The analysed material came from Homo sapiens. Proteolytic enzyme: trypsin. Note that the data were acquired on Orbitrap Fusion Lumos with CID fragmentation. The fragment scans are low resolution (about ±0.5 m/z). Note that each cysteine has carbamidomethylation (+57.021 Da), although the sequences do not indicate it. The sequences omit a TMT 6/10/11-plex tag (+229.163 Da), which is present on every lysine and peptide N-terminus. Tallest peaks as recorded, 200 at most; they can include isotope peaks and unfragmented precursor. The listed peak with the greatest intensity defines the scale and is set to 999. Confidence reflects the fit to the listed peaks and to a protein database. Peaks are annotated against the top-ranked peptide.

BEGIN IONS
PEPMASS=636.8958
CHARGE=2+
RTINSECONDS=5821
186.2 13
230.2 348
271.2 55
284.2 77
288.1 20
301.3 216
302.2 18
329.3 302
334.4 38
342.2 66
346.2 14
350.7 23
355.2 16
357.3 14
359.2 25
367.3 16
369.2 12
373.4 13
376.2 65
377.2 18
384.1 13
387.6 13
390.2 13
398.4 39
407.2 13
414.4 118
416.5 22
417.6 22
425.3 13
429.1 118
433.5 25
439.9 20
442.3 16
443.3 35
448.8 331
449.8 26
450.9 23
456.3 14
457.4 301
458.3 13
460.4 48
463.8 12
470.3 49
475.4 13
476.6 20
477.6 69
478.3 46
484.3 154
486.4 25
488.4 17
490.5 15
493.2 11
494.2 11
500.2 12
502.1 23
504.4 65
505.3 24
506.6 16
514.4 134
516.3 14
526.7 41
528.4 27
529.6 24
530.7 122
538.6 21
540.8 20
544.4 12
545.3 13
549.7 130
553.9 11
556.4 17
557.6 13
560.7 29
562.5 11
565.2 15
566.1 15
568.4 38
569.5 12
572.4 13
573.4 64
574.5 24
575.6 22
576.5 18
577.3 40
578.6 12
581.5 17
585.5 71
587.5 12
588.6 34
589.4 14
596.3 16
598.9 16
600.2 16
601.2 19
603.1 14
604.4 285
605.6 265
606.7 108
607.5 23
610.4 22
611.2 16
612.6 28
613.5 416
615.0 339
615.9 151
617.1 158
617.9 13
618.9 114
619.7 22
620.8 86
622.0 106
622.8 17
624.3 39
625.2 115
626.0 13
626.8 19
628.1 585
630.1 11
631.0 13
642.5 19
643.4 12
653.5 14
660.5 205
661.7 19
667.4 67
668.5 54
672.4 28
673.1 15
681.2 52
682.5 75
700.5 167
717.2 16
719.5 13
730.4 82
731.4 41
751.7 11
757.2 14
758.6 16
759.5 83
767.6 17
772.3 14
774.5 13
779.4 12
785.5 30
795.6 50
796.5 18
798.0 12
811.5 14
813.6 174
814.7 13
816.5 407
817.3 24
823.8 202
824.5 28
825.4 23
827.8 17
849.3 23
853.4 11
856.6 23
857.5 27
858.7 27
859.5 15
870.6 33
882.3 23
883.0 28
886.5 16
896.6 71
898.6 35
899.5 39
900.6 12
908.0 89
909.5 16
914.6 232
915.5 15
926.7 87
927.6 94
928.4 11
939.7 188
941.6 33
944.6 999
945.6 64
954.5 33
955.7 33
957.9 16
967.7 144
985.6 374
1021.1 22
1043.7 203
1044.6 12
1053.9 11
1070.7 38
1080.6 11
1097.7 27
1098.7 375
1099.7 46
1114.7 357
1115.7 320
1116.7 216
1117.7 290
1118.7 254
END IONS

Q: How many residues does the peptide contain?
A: Peptide length = 10 residues.

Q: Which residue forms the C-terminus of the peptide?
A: Arginine, R.

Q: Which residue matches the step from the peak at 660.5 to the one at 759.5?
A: Measured gap 99.0 versus residue mass 99.1: a match to valine (V).

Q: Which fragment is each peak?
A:
944.6 → y9
628.1 → parent-H2O^2
613.5 → b4
816.5 → y8
1098.7 → b9
985.6 → b8
329.3 → b1
457.4 → b2
914.6 → b7
301.3 → a1
660.5 → y6
813.6 → b6
700.5 → b5
967.7 → b8-H2O
514.4 → b3
927.6 → y9-NH3
926.7 → y9-H2O
759.5 → y7
682.5 → b5-H2O
896.6 → b7-H2O
585.5 → a4
945.6 → y9 M+1
573.4 → y5
271.2 → y2-NH3
795.6 → b6-H2O
460.4 → y4
1099.7 → b9 M+1
1070.7 → a9
443.3 → y4-NH3
359.2 → y3
486.4 → a3
574.5 → y5 M+1
915.5 → b7 M+1
814.7 → b6 M+1
458.3 → b2 M+1
928.4 → y9-NH3 M+1

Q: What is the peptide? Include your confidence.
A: VQGVSLTALR, probability 0.99

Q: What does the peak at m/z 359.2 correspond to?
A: What appears at m/z 359.2 is y3, namely the last 3 residues (ALR), charge 1+.

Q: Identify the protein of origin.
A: Kelch repeat and BTB domain-containing protein 11 (KBTBD11, O94819), residues 176 to 185.

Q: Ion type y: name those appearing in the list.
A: y3, y4, y5, y6, y7, y8 and y9.